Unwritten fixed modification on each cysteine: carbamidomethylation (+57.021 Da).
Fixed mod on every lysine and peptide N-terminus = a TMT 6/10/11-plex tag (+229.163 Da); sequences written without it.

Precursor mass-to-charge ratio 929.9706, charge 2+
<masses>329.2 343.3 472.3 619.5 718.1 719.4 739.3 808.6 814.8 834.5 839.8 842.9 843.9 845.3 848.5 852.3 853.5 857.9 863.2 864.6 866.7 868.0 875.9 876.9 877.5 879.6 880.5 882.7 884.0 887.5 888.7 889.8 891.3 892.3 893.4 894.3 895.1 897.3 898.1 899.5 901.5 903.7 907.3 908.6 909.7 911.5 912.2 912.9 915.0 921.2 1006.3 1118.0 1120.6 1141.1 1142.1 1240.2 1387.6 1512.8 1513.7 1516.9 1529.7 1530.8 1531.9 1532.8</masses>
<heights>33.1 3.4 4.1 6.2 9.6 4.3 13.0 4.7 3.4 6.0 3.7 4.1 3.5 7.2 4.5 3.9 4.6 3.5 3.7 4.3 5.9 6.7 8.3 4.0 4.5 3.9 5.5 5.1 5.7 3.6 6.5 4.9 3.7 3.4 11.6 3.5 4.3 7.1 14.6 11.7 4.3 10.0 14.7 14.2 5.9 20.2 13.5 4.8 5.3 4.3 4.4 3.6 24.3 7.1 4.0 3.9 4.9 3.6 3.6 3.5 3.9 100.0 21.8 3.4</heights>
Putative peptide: IQ[+0.9840]FVGACNPPTDPGR
Estimated confidence: almost certain
Modified residues: deamidation on Q2; Formula: C78[13C]4H128N21[15N]O25S; Precursor mass error: +1.1 ppm; Explained intensity: 42%; Bond coverage: 7 of 14; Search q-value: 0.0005; Protein match: Cytoplasmic dynein 1 heavy chain 1 (DYNC1H1, Q14204); Observed mass: 1857.927 Da; Order not fixed by the main ion series: G5-C7, P9-D12, P13-R15
Identified fragments: {"y3+": 329.2, "b1+": 343.3, "b2+": 472.3, "b3+": 619.5, "b4+": 718.1, "y7+": 739.3, "y8+": 853.5, "b8+": 1120.6, "y13+": 1387.6, "b12-H2O+": 1512.8, "b12+": 1530.8, "b12+ isotope": 1531.9}

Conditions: Organism of origin: Homo sapiens. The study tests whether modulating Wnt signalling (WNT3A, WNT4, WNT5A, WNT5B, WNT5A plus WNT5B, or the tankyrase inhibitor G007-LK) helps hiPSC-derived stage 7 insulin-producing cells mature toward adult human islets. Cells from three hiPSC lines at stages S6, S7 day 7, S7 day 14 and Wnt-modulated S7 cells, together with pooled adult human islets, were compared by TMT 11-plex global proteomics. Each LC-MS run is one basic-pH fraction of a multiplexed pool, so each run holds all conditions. Sample conditions: run type: fraction series; material: hiPSC-derived pancreatic endocrine cells and adult pancreatic islets (mixed in TMT pool); extract: basic pH reversed-phase peptide fraction. Protein cleavage by trypsin. The instrument in this experiment was Orbitrap Fusion; ions were fragmented by CID. MS2 resolution: low (0.5 m/z tolerance).